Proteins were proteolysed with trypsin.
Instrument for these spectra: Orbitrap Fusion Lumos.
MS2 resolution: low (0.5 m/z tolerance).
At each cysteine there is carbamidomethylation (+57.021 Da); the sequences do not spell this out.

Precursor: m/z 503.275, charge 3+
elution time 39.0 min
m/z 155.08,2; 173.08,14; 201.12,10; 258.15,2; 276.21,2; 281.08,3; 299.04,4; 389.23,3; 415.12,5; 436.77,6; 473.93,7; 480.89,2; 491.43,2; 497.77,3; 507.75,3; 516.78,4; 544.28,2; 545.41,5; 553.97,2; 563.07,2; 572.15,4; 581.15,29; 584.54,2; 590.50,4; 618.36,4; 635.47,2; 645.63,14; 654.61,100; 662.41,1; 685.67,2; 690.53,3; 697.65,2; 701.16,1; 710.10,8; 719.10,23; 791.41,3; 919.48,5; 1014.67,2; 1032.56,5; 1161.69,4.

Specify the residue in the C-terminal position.
It is lysine (K).

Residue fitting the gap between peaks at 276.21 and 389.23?
A gap of 113.02 fits leucine or isoleucine (L/I), residue mass 113.08.

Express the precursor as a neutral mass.
1506.803 Da, found by subtracting 1.00728 from the m/z and multiplying the difference by 3.

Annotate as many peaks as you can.
y2: 276.21
y3: 389.23
y5: 618.36
y8++: 480.89
y9++: 545.41
y10++: 581.15
y11++: 654.61
y12++: 719.10
b2: 201.12
b7: 791.41
y2-H2O: 258.15
y11-H2O++: 645.63
a2: 173.08

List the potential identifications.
{"AEFAERSVTKLEK": "very strong"}